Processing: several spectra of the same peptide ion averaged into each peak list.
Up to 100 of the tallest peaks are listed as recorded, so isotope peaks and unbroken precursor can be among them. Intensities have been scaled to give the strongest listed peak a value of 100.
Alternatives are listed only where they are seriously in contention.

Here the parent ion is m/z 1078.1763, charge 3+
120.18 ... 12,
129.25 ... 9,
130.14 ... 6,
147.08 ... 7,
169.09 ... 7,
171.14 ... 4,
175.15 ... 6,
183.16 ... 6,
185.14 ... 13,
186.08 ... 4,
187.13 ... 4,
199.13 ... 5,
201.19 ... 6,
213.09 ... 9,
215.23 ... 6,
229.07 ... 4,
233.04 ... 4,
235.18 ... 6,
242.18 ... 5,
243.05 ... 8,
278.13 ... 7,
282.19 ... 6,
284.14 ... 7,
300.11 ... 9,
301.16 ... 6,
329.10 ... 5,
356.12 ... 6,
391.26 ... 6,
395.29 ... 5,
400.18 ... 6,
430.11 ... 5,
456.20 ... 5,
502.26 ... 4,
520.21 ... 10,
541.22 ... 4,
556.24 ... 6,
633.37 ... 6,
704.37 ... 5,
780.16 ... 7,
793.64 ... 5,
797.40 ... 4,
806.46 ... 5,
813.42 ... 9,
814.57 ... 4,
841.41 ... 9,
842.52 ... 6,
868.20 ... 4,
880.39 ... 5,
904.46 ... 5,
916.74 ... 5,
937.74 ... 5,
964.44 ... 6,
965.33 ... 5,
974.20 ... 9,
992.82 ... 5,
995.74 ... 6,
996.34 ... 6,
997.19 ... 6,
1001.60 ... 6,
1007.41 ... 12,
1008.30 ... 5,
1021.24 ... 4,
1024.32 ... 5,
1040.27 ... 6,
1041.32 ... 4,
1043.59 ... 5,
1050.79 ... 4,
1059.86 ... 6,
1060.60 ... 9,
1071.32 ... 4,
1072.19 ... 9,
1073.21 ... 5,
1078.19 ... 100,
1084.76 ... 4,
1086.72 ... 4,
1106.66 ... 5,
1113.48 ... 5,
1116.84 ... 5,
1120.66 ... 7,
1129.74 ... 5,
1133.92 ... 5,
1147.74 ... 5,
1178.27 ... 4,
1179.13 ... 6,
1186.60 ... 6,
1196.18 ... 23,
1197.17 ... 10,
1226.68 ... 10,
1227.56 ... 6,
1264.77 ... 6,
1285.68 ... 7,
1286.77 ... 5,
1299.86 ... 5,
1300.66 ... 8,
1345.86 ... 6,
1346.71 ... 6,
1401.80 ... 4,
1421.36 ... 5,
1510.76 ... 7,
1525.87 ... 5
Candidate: LVSLQ[Deamidated]YHPESSPGPHDSDTAFGEFIELMK (99%)
Modifications: deamidation on Q5
Chemical formula: C145H214N34O48S
Calculated monoisotopic mass: 3231.5070 Da
Matched intensity: 26%
Backbone bonds with an ion: 13 of 28
Residues whose order the peaks leave open: L1-V2, L4-Y6, E9-D18, T19-A20, G22-F24
Ions assigned: 120.18 -> imm F, 147.08 -> y1, 185.14 -> a2, 213.09 -> b2, 278.13 -> y2, 300.11 -> b3, 391.26 -> y3, 520.21 -> y4, 633.37 -> y5, 974.20 -> b18++, 1007.41 -> y27+++, 1060.60 -> b20++, 1072.19 -> parent-H2O+++, 1113.48 -> y9, 1133.92 -> b21++, 1147.74 -> y21++, 1196.18 -> y22++, 1264.77 -> y23++, 1285.68 -> y11, 1286.77 -> y11 isotope, 1300.66 -> b24++, 1510.76 -> y27++

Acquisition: Origin (species): Zea mays. Fragmentation used: HCD. Fragment m/z values are accurate only to about 0.5.